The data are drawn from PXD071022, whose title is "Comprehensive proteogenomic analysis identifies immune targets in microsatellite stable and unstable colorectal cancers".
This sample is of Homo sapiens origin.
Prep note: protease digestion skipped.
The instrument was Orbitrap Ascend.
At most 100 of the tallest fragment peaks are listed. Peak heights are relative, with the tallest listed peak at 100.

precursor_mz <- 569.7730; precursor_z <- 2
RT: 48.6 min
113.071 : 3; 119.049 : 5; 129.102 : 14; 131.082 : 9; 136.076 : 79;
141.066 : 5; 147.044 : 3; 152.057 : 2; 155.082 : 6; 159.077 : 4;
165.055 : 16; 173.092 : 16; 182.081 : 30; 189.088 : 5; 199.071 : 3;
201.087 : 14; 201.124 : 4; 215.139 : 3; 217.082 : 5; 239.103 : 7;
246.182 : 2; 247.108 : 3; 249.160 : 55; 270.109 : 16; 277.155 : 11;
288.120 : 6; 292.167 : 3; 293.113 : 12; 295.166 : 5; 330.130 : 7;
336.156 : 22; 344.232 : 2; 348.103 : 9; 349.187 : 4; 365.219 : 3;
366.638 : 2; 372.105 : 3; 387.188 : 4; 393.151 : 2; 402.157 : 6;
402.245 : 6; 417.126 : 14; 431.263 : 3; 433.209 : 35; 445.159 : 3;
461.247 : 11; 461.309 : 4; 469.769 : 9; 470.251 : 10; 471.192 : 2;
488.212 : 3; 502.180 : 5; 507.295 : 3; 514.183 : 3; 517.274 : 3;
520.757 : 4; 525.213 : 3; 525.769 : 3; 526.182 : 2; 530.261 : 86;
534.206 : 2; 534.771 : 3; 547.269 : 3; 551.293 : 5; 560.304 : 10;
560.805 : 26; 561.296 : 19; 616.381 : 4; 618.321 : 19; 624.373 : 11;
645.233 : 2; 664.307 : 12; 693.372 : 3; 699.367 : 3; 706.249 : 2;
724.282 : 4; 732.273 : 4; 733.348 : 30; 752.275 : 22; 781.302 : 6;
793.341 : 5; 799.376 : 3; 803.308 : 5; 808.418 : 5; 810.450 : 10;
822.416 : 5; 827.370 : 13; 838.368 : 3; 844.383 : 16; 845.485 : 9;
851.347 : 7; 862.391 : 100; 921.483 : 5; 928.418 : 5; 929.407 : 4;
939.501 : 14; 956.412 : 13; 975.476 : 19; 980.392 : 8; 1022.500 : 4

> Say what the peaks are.
402.245 (y3), 517.274 (y4), 618.321 (y5), 733.348 (y6), 862.391 (y7), 975.476 (y8), 277.155 (b2), 844.383 (y7-H2O), 249.160 (a2), 488.212 (int. DTDR), 136.076 (Y immonium)

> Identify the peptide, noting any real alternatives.
YLEDTDRNL, probability 99%
Looks chimeric with: AEEWYKSKV, charge 2, m/z 570.29; its peaks: 201.087 (b2), 246.182 (y2), 330.130 (b3), 461.309 (y4), 624.373 (y5), 810.450 (y6), 939.501 (y7), 1022.500 (b8)